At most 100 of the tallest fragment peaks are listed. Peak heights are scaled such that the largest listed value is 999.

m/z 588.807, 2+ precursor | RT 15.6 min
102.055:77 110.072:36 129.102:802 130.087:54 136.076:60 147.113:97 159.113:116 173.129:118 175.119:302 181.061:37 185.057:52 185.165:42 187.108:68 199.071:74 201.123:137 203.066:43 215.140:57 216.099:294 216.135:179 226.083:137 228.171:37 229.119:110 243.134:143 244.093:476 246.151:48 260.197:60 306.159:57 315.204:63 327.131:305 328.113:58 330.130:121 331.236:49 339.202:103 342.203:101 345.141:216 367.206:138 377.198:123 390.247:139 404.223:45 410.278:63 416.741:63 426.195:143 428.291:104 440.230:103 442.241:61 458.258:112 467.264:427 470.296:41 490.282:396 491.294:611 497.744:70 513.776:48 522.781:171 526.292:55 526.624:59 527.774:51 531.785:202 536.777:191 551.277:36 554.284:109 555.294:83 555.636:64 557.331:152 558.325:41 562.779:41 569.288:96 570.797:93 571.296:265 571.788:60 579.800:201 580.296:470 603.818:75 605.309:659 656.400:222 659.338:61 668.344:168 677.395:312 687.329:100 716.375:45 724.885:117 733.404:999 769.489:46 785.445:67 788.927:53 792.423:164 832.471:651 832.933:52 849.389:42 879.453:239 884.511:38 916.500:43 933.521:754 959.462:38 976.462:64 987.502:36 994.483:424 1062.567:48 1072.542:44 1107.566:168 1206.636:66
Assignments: Imm-E (102.055) | internal TV-28 (173.129) | y1 (175.119) | internal TV (201.123) | a2 (216.099) | b2-18 (226.083) | internal VK (228.171) | internal DL (229.119) | b2 (244.093) | y2 (306.159) | b3-18 (327.131) | b3-17 (328.113) | b3 (345.141) | y6^2 (367.206) | y3 (377.198) | y7^2 (416.741) | b4-18 (426.195) | y8-18^2 (458.258) | y8^2 (467.264) | y4 (490.282) | y9-18^2 (522.781) | y9^2 (531.785) | precursor-18^2 (579.800) | precursor-17^2 (580.296) | y5 (605.309) | a6 (659.338) | b6 (687.329) | y6-17 (716.375) | y6 (733.404) | y7 (832.471) | y8-17 (916.500) | y8 (933.521) | y9 (1062.567)
Candidate peptides:
#1 NETVKDLAMR: 99%
Chemical formula: C48H85N15O17S | Bond coverage: 9 of 9 | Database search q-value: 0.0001 | Protein: Tryptophan--tRNA ligase (trpS, Q6LWW2) | Taxon: Methanococcus maripaludis | Measured neutral mass: 1175.599 Da | Order not fixed by the main ion series: none
Further peaks fit a co-eluting peptide: VSKIEVIDSDSVTSKR, 3+, precursor 588.32. Ions: b2 (187.108) | b3 (315.204) | y3 (390.247) | b4 (428.291) | y4 (491.294) | b5 (557.331) | b6 (656.400) | y6 (677.395) | b7 (769.489) | y7 (792.423) | y8 (879.453) | b8 (884.511) | y9 (994.483) | y10 (1107.566) | y11 (1206.636)

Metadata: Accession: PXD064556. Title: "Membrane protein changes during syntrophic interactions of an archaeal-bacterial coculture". Organisms in this study: Nitratidesulfovibrio vulgaris str. Hildenborough and Methanococcus maripaludis S2. Sample details: treatment: monoculture; material: whole cells; medium: CCMA medium, anaerobic, 37 °C; time: stationary phase. Digestion of the proteins employed trypsin. Instrument used: Orbitrap Exploris 480. Fragmentation used: HCD.